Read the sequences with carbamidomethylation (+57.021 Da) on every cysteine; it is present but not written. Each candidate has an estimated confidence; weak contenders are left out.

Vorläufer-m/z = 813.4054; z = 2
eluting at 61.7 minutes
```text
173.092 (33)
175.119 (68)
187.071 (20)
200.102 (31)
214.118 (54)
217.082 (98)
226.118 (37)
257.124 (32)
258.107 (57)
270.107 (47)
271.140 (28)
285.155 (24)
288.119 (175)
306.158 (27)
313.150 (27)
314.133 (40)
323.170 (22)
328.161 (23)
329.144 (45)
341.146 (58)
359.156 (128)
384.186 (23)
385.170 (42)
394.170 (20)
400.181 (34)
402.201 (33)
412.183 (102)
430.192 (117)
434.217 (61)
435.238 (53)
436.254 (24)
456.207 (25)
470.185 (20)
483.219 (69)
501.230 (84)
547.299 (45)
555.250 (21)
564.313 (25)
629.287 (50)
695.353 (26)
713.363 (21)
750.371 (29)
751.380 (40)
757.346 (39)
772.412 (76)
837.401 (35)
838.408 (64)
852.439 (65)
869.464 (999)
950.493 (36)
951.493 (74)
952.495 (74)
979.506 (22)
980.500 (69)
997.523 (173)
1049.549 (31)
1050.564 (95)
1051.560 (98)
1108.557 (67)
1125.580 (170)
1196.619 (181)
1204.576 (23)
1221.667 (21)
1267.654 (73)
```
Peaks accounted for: 175.119 (y1) | 306.158 (y2) | 434.217 (y3) | 547.299 (y4) | 772.412 (y6) | 869.464 (y7) | 435.238 (y7(2+)) | 997.523 (y8) | 1125.580 (y9) | 1196.619 (y10) | 1267.654 (y11) | 217.082 (b2) | 288.119 (b3) | 359.156 (b4) | 430.192 (b5) | 501.230 (b6) | 629.287 (b7) | 757.346 (b8) | 852.439 (y7-17) | 980.500 (y8-17) | 1108.557 (y9-17) | 270.107 (b3-18) | 341.146 (b4-18) | 412.183 (b5-18) | 483.219 (b6-18) | 402.201 (a5) | 187.071 (int. DA) | 200.102 (int. AQ) | 214.118 (int. AAA) | 226.118 (int. QP) | 257.124 (int. QQ) | 258.107 (int. DAA) | 271.140 (int. AAQ) | 285.155 (int. AAAA) | 323.170 (int. QPP) | 328.161 (int. AQQ) | 329.144 (int. DAAA) | 436.254 (int. PPQI) | 564.313 (int. PPQIQ) | 695.353 (int. PPQIQM)
Call: TDAAAAQQPPQIQMR [99%]
PTMs: none
Formula: C67H112N22O23S
Mass error: -1.8 ppm
Explained intensity: 79%
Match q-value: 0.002
Organism: Ruegeria pomeroyi
Specificity: one end was not made by the enzyme
Residues the ladder does not order: T1-D2, P10-Q11

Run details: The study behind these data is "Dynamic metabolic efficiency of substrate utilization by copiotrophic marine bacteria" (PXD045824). The study covers Alteromonas macleodii and Ruegeria pomeroyi DSS-3. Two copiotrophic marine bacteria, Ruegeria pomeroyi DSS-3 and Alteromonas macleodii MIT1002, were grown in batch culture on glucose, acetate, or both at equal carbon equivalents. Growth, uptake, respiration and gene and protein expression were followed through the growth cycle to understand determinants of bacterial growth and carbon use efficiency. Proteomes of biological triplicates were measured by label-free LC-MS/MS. The sample: strain: DSS-3; material: cells; medium: acetate. Proteins were proteolysed with trypsin. Analysis was carried out on Orbitrap Fusion.